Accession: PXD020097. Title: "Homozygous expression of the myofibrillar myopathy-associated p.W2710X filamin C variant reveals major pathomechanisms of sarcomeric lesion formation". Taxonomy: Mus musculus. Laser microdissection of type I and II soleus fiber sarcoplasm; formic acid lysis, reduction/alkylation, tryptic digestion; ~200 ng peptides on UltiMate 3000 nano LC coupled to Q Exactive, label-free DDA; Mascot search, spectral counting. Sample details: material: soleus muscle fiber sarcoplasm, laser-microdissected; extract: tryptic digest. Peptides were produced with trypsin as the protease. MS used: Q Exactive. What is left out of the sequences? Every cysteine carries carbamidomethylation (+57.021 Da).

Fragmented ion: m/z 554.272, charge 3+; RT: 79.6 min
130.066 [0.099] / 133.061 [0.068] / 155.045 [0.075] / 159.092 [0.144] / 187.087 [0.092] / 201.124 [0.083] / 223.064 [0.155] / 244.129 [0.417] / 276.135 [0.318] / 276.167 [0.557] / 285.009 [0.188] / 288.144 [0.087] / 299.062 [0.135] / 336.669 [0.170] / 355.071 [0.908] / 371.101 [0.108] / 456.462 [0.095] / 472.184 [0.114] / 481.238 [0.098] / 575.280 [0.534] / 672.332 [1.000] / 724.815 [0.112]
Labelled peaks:
- 672.332: y6
- 276.167: y2
- 575.280: y5
- 336.669: y6²⁺
- 159.092: imm W
- 472.184: b4-H2O
- 288.144: y5²⁺
Best candidate: DCLTLTWVPPSDTR
Assignment confidence: 60%
Close rivals: none of these, 40%
Measured neutral mass: 1659.794 Da